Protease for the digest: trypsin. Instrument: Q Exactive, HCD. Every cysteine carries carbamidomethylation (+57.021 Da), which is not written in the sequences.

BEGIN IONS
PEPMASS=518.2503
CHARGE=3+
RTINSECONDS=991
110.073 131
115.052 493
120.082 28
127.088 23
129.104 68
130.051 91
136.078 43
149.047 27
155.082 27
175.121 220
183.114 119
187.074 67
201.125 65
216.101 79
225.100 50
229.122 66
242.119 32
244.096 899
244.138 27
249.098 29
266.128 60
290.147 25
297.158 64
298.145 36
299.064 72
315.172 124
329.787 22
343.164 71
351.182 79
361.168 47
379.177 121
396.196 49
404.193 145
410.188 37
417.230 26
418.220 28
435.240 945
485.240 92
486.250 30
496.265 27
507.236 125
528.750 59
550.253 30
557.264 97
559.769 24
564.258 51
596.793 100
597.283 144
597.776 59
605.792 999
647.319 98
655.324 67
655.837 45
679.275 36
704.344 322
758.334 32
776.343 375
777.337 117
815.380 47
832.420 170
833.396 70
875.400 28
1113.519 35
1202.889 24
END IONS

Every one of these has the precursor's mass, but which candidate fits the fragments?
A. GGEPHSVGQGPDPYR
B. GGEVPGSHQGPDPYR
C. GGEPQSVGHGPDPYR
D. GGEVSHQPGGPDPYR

Answer: B

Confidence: confident
Annotated peaks: [(175.121, "y1"), (435.240, "y3"), (647.319, "y5"), (704.344, "y6"), (485.240, "y8++"), (528.750, "y9++"), (1113.519, "y10"), (557.264, "y10++"), (605.792, "y11++"), (655.324, "y12++"), (115.052, "b2"), (244.096, "b3"), (343.164, "b4"), (361.168, "b8++"), (417.230, "y3-H2O"), (418.220, "y3-NH3"), (815.380, "y7-NH3"), (596.793, "y11-H2O++"), (597.283, "y11-NH3++"), (216.101, "a3"), (315.172, "a4"), (127.088, "internal-PG-CO"), (155.082, "internal-PG"), (187.074, "internal-GE"), (201.125, "internal-EV-CO"), (225.100, "internal-SH"), (229.122, "internal-EV"), (266.128, "internal-HQ"), (379.177, "internal-PGSH"), (507.236, "internal-PGSHQ"), (564.258, "internal-PGSHQG"), (110.073, "imm. H"), (136.078, "imm. Y")]